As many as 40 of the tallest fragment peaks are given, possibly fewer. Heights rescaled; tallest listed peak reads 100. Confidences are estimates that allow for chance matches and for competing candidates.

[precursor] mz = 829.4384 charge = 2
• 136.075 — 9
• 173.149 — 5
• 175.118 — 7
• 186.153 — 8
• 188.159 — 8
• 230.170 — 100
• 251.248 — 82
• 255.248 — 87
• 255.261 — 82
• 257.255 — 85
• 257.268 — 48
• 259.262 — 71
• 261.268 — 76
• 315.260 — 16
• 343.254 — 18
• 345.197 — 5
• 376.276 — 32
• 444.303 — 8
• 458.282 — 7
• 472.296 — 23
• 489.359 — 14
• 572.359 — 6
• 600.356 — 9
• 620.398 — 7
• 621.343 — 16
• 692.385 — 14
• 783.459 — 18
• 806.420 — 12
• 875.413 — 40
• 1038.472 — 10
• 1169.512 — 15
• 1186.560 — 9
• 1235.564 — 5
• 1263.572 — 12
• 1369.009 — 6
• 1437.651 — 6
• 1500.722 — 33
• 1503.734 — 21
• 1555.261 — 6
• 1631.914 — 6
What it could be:
1. [TMT6plex]-LEQC[Carbamidomethyl]DYMLK[TMT6plex]	firm, 99%
Mods: a TMT 6/10/11-plex tag on the N-terminus, carbamidomethylation on C4 and a TMT 6/10/11-plex tag on K9
Elemental formula: C67[13C]8H122N14[15N]2O21S2
Monoisotopic mass: 1656.8621 Da
Explained intensity: 31%
Bond coverage: 7 of 8
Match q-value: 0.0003
Measured neutral mass: 1656.862 Da
Peak labels:
| m/z | ion |
|---|---|
| 136.08 | imm(Y) |
| 230.17 | intact tag |
| 315.26 | a1 |
| 343.25 | b1 |
| 376.28 | y1 |
| 444.30 | a2 |
| 472.30 | b2 |
| 489.36 | y2 |
| 572.36 | a3 |
| 600.36 | b3 |
| 620.40 | y3 |
| 783.46 | y4 |
| 875.41 | b5 |
| 1038.47 | b6 |
| 1169.51 | b7 |

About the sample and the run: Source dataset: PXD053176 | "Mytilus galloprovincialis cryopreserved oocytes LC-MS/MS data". In terms of species, the sample is from Mytilus galloprovincialis. Enzyme: trypsin. Instrument: LTQ Orbitrap Elite.